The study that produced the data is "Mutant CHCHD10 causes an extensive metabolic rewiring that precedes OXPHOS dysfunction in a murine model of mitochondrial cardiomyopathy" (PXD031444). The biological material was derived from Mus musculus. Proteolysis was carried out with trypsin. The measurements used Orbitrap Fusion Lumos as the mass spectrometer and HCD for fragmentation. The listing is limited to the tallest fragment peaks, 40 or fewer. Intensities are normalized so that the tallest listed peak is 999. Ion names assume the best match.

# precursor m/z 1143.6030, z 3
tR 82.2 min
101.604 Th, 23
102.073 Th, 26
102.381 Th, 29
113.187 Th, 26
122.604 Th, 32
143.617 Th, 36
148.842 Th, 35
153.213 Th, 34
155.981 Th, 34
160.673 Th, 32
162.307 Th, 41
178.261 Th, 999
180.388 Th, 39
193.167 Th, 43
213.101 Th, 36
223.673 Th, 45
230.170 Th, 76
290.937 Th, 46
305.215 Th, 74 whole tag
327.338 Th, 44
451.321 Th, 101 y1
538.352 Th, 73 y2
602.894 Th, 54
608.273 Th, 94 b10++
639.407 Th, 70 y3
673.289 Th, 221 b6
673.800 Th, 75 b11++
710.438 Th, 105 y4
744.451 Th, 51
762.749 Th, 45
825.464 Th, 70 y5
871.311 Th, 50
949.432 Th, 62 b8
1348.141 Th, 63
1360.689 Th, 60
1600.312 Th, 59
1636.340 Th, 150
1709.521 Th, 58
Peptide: TREGNDLYHEMIESGVINLK[+304.2071]DATSK[+304.2071] (90%)
Mods: a TMTpro tag on K20 and a TMTpro tag on K25
Precursor error: -0.9 ppm
Explained intensity: 29%